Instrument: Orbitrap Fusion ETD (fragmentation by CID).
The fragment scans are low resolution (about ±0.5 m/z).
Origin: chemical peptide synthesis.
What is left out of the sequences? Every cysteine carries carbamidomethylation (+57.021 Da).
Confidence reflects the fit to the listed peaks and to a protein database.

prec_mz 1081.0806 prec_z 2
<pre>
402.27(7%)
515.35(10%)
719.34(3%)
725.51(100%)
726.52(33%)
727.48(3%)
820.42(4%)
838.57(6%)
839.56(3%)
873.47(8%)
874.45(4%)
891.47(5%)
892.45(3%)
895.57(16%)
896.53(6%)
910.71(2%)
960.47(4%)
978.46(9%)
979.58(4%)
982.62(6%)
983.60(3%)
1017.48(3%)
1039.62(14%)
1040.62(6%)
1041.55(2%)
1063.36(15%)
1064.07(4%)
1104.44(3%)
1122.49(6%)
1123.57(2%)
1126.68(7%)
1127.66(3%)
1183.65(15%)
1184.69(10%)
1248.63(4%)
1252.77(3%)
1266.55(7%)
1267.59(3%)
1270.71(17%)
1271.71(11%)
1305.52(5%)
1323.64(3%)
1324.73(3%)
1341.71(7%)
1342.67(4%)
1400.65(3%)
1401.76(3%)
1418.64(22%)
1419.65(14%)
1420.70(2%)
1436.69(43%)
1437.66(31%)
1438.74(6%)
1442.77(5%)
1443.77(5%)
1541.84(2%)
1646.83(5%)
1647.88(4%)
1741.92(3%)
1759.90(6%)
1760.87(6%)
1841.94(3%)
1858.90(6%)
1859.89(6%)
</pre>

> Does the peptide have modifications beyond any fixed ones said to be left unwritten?
No reportable modification.

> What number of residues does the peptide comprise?
Residue count: 21.

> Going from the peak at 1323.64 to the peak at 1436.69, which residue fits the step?
The observed gap, 113.05, agrees with the residue mass of leucine or isoleucine (L/I), 113.08.

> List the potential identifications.
#1 DLIYDVTASGSGSGLPLLVQR	firm

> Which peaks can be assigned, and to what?
402.27 -> y(3), 515.35 -> y(4), 719.34 -> b(6), 725.51 -> y(6), 726.52 -> y(6) isotope, 820.42 -> b(7), 838.57 -> y(7), 839.56 -> y(7) isotope, 873.47 -> b(8)-H2O, 891.47 -> b(8), 892.45 -> b(8) isotope, 895.57 -> y(8), 896.53 -> y(8) isotope, 910.71 -> y(18)++, 960.47 -> b(9)-H2O, 978.46 -> b(9), 979.58 -> b(9) isotope, 982.62 -> y(9), 983.60 -> y(9) isotope, 1017.48 -> b(10)-H2O, 1039.62 -> y(10), 1040.62 -> y(10) isotope, 1104.44 -> b(11)-H2O, 1122.49 -> b(11), 1123.57 -> b(11) isotope, 1126.68 -> y(11), 1127.66 -> y(11) isotope, 1183.65 -> y(12), 1184.69 -> y(12) isotope, 1248.63 -> b(13)-H2O, 1252.77 -> y(13)-H2O, 1266.55 -> b(13), 1267.59 -> b(13) isotope, 1270.71 -> y(13), 1271.71 -> y(13) isotope, 1305.52 -> b(14)-H2O, 1323.64 -> b(14), 1341.71 -> y(14), 1342.67 -> y(14) isotope, 1418.64 -> b(15)-H2O, 1419.65 -> b(15)-H2O isotope, 1436.69 -> b(15), 1437.66 -> b(15) isotope, 1442.77 -> y(15), 1443.77 -> y(15) isotope, 1541.84 -> y(16), 1646.83 -> b(17), 1647.88 -> b(17) isotope, 1741.92 -> b(18)-H2O, 1759.90 -> b(18), 1760.87 -> b(18) isotope, 1841.94 -> b(19)-NH3, 1858.90 -> b(19), 1859.89 -> b(19) isotope

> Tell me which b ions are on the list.
b6, b7, b8, b9, b11, b13, b14, b15, b17, b18 and b19.

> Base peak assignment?
The peak at m/z 725.51 is the ion y(6), which here means the last 6 residues (PLLVQR), charge 1+.